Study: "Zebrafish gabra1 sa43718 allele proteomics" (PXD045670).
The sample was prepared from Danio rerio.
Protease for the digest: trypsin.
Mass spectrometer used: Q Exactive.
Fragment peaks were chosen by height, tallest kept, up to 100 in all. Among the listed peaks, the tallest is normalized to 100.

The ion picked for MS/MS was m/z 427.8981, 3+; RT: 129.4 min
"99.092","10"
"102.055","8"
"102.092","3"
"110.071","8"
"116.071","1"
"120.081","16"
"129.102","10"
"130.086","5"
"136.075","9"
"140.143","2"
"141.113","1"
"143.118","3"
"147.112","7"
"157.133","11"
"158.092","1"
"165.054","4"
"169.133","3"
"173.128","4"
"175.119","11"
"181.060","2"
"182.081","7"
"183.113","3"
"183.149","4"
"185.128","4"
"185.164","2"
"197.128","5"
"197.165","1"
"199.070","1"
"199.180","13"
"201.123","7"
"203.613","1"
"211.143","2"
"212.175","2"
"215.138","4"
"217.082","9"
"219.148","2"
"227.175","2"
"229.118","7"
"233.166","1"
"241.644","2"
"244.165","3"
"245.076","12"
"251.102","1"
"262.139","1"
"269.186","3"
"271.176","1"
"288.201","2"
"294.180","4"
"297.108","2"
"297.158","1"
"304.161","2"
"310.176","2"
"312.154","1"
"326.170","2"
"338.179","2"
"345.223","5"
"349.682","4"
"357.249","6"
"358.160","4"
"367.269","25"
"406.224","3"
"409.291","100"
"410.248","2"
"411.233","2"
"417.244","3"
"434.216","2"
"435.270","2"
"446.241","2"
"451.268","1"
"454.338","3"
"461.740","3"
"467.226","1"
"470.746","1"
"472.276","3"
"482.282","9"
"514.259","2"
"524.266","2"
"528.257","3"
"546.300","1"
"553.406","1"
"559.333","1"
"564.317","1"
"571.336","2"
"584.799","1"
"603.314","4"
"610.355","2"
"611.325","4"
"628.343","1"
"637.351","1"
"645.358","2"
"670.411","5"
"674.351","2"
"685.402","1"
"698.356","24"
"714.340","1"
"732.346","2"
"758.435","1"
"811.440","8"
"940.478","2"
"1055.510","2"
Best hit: ILDEISEHGIR
Match confidence: 99%
Modifications: none
Calculated mass: 1280.6725 Da
Precursor error: +0.0 ppm
Share of listed intensity explained: 26%
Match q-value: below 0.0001
Protein's organism: Danio rerio
Order taken from the database: none
Peaks accounted for: 102.055 [immonium E]; 110.071 [immonium H]; 158.092 [y(1)-17]; 175.119 [y(1)]; 199.180 [a(2)]; 227.175 [b(2)]; 241.644 [y(4)(2+)]; 271.176 [y(2)-17]; 288.201 [y(2)]; 297.158 [y(5)-18(2+)]; 345.223 [y(3)]; 349.682 [y(6)(2+)]; 358.160 [int(LDE)]; 406.224 [y(7)(2+)]; 461.740 [y(8)-18(2+)]; 467.226 [int(ISEH)]; 470.746 [y(8)(2+)]; 482.282 [y(4)]; 528.257 [y(9)(2+)]; 584.799 [y(10)(2+)]; 611.325 [y(5)]; 698.356 [y(6)]; 811.440 [y(7)]; 940.478 [y(8)]; 1055.510 [y(9)]